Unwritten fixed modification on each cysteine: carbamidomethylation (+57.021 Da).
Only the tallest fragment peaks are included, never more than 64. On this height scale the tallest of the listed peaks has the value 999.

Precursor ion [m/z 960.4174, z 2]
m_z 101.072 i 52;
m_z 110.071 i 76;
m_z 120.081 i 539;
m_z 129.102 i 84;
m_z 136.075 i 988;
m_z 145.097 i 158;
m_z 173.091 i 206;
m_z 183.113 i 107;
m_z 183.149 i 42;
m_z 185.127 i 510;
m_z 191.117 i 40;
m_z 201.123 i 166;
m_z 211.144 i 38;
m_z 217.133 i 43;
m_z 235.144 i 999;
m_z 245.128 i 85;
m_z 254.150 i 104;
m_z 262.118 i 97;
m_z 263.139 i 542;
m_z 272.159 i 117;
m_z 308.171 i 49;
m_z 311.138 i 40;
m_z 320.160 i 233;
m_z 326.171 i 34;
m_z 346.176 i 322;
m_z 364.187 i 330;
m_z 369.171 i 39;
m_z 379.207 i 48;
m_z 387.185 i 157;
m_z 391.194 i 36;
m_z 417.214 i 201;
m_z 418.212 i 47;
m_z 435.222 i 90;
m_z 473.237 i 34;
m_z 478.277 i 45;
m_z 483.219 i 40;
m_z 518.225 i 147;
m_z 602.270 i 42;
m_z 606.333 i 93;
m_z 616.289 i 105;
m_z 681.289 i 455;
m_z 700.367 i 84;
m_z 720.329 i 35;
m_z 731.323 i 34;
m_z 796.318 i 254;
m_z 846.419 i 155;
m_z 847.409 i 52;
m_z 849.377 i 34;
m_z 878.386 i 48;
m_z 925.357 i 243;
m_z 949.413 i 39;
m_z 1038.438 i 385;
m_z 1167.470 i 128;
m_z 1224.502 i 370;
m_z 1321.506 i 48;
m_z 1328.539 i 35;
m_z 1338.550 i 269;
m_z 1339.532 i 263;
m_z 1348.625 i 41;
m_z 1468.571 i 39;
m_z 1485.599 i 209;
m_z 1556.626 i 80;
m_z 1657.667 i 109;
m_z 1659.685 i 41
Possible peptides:
1. YVTAFNGELEDYMSDR[Label:13C(6)15N(4)] (prob. 0.99)
Mods: a heavy SILAC label on R16; Intensity explained: 81%; Cleavages seen: 13 of 15; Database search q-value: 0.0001; Taxon: Homo sapiens; Residues whose order the peaks leave open: Y1-V2, S14-D15
Fragment annotation: 235.144 -> a2 | 136.075 -> immonium Y | 263.139 -> b2 | 120.081 -> immonium F | 185.127 -> y1 | 681.289 -> y5 | 1038.438 -> y8 | 1224.502 -> y10 | 364.187 -> b3 | 346.176 -> b3-H2O | 1338.550 -> y11 | 796.318 -> y6 | 925.357 -> y7 | 320.160 -> internal TAF | 1485.599 -> y12 | 173.091 -> internal TA | 417.214 -> b4-H2O | 201.123 -> internal VT | 145.097 -> internal TA-CO | 387.185 -> y3 | 518.225 -> y4 | 1167.470 -> y9 | 272.159 -> internal VTA | 183.113 -> internal VT-H2O | 254.150 -> internal VTA-H2O | 262.118 -> internal FN | 435.222 -> b4 | 245.128 -> b2-H2O | 1321.506 -> y11-NH3 | 1468.571 -> y12-NH3 | 369.171 -> y3-H2O

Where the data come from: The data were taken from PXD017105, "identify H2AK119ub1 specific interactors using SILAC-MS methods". Sample origin: Homo sapiens. Conditions of this sample: strain: HEK293T; material: nuclear extract pull-down; extract: mononucleosome pull-down, in-gel digest; bait: H2AK119ub1 mononucleosome and unmodified H2A mononucleosome mixed. Peptides were generated by digestion with trypsin. These are HCD spectra acquired on Q Exactive.